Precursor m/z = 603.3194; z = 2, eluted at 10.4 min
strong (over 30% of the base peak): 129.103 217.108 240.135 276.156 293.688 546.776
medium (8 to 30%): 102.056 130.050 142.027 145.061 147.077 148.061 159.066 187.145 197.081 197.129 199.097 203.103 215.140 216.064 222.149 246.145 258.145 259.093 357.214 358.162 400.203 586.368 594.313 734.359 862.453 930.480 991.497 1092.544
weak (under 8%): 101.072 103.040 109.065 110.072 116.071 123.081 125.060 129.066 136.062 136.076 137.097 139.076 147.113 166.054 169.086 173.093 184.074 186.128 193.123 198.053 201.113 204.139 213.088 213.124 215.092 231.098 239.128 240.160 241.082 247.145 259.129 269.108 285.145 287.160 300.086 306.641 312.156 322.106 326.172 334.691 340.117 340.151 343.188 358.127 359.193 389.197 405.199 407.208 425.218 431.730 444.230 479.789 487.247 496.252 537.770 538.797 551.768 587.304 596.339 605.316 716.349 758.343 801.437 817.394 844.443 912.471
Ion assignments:
ion	m/z
y1	148.061
y2	276.156
y3	405.199
y5	605.316
y6	734.359
y7	862.453
y7 2+	431.730
y8	991.497
y8 2+	496.252
y9	1092.544
y9 2+	546.776
b2	215.140
b7	801.437
b8	930.480
y1-H2O	130.050
y2-H2O	258.145
y2-NH3	259.129
y5-H2O	587.304
y6-H2O	716.349
y7-H2O	844.443
y9-H2O 2+	537.770
b2-H2O	197.129
b3-H2O	326.172
b8-H2O	912.471
a2	187.145
prec-H2O 2+	594.313
int VEK	357.214
int TEK	359.193
imm(E)	102.056
Assignment: ITEKETVEKE
Confidence: 0.99
Modified residues: none
Chemical formula: C51H88N12O21
Calculated mass: 1204.6187 Da
Mass error: +4.6 ppm
Share of listed intensity explained: 31%
Backbone bonds with an ion: 8 of 9
Protein: Secretogranin-3 (Scg3, P47867)
Position in protein: 84-93

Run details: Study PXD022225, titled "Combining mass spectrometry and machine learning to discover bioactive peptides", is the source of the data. Derived from Mus musculus. The spectra come from peptides that were not subjected to protease digestion. Precursors were fragmented using HCD.